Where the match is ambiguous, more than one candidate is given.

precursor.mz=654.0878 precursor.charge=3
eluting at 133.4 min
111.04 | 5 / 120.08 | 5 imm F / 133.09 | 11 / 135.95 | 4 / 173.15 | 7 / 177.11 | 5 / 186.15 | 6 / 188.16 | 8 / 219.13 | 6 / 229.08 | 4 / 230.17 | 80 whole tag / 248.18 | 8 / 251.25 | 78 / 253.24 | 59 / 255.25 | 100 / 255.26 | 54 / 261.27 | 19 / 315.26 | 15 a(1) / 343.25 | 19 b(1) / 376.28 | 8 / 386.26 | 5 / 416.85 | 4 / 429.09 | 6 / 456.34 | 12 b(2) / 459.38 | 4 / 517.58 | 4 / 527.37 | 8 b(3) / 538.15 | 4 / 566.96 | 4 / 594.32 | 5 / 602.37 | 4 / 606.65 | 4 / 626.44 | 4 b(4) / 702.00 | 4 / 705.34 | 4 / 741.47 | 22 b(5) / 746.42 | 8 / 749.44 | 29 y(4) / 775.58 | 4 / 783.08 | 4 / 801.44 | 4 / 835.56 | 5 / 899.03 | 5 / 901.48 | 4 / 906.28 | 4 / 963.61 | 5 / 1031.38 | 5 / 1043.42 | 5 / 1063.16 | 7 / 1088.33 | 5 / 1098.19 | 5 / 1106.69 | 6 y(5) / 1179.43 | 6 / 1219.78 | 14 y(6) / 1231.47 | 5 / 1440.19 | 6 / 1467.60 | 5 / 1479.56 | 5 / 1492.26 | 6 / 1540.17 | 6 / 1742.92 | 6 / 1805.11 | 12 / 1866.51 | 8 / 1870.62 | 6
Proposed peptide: [+229.1629]-IIAVDIK[+229.1629]PEK[+229.1629]F
Estimated confidence: confident
Also possible: none
Mods: a TMT 6/10/11-plex tag on the N-terminus, a TMT 6/10/11-plex tag on K7 and a TMT 6/10/11-plex tag on K10
Formula: C85[13C]12H161N16[15N]3O22
Calculated monoisotopic mass: 1959.2377 Da
Intensity explained: 27%
Bond coverage: 7 of 10
Cleavage: one end was not made by the enzyme
Residues the ladder does not order: P8-F11

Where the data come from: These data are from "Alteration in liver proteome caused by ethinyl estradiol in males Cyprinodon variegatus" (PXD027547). organism=Cyprinodon variegatus. Experimental condition: run type: fraction series; material: liver; sex: male; TMT mix: 5 ethinyl estradiol 100 ng/L pools and 5 solvent control (DMSO) pools; time: 7 days exposure. The proteins were cleaved with trypsin. Mass spectrometer: LTQ Orbitrap Elite.